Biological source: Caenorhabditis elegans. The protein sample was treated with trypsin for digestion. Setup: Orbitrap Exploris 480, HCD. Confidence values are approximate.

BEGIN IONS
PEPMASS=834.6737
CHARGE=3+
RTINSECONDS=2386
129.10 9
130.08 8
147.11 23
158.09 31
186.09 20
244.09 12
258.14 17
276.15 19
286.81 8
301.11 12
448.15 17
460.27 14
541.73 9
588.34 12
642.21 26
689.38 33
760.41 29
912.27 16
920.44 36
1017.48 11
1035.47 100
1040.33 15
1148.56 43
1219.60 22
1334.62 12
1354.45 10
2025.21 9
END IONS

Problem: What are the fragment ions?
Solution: 147.11 y1, 276.15 y2, 460.27 y4, 588.34 y5, 689.38 y6, 760.41 y7, 920.44 y8, 1035.47 y9, 1148.56 y10, 1219.60 y11, 1334.62 y12, 186.09 b2, 301.11 b3, 448.15 b4, 912.27 b8, 1040.33 b9, 1354.45 b12, 129.10 y1-H2O, 130.08 y1-NH3, 258.14 y2-H2O, 1017.48 y9-H2O, 158.09 a2, 244.09 QD internal

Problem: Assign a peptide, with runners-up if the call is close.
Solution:
#1 NADM[Oxidation]SDDM[Oxidation]QQDAIDC[Carbamidomethyl]ATQALEK (0.99)

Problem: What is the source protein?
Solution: Dynein light chain 1, cytoplasmic (dlc-1, Q22799), residues 10 to 31.

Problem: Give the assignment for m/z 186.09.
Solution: The peak at m/z 186.09 is b2: the first 2 residues (NA), charge 1+.

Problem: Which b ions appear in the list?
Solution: b2, b3, b4, b8, b9 and b12.

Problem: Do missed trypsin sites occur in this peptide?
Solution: The peptide contains none.